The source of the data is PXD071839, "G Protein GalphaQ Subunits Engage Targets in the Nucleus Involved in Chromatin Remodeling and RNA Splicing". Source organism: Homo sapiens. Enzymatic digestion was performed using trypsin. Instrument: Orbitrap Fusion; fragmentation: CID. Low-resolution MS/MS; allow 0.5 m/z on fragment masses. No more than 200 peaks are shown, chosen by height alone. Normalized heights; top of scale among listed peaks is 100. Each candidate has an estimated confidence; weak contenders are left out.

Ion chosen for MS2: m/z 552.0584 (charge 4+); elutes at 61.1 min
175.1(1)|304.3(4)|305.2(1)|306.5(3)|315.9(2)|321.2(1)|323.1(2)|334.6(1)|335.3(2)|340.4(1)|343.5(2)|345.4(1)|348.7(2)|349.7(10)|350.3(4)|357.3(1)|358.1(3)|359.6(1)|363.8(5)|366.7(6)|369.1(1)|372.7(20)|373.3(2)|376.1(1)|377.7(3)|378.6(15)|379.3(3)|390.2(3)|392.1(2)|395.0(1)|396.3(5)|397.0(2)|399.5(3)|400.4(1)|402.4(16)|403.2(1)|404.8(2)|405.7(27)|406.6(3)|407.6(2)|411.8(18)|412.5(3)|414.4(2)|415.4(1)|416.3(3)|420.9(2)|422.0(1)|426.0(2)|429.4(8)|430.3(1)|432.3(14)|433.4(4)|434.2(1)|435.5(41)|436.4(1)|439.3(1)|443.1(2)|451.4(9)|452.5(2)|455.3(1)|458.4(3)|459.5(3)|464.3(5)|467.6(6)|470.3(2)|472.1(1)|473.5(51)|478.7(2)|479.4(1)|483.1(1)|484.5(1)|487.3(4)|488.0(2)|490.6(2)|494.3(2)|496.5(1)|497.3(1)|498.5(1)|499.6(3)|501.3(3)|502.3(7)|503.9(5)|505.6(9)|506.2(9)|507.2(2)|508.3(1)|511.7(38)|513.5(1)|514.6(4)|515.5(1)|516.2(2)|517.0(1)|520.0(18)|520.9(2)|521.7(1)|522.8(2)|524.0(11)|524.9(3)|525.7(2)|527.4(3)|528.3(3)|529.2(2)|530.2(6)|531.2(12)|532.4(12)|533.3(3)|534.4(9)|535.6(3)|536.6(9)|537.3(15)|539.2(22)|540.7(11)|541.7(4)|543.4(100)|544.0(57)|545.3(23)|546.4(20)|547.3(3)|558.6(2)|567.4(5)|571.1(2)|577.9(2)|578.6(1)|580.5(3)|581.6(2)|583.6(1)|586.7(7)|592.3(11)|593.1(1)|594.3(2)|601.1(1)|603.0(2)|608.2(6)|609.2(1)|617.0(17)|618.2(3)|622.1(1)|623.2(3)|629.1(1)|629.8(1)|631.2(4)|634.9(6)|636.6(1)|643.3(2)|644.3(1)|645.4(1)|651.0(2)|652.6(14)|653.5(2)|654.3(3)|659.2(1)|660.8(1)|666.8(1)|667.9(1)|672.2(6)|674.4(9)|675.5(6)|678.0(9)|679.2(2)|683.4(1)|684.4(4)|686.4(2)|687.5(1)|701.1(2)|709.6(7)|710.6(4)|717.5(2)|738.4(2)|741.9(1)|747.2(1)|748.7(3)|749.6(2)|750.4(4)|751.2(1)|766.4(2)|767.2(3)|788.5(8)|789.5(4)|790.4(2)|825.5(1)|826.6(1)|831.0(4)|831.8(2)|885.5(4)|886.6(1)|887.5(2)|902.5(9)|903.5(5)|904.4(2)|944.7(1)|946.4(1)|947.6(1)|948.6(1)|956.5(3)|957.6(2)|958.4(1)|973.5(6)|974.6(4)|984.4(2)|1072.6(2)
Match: (tmtpro)-K(tmtpro)AHTSVANNEIQER, 99%
PTMs: a TMTpro tag on the N-terminus and a TMTpro tag on K1
Molecular formula: C81[13C]14H159N25[15N]4O30
Calculated monoisotopic mass: 2204.2159 Da
Mass error: -5.2 ppm
Matched intensity: 27%
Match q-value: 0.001
From protein: Uncharacterized protein NKAPD1 (NKAPD1, Q6ZUT1)
Organism: Homo sapiens
Neutral mass: 2204.204 Da
Residues whose order the peaks leave open: K1-T4
Peaks accounted for: 304.3: y2 | 432.3: y3 | 433.4: y3 13C | 435.5: b7^3+ | 473.5: b3^2+ or b8^3+ | 511.7: b9^3+ | 524.0: b4^2+ | 536.6: y9^2+ | 545.3: y4 | 592.3: b11^3+ | 617.0: b6^2+ | 652.6: b7^2+ | 674.4: y5 | 678.0: b13^3+ | 788.5: y6 | 789.5: y6 13C | 902.5: y7 | 903.5: y7 13C | 973.5: y8 | 974.6: y8 13C | 1072.6: y9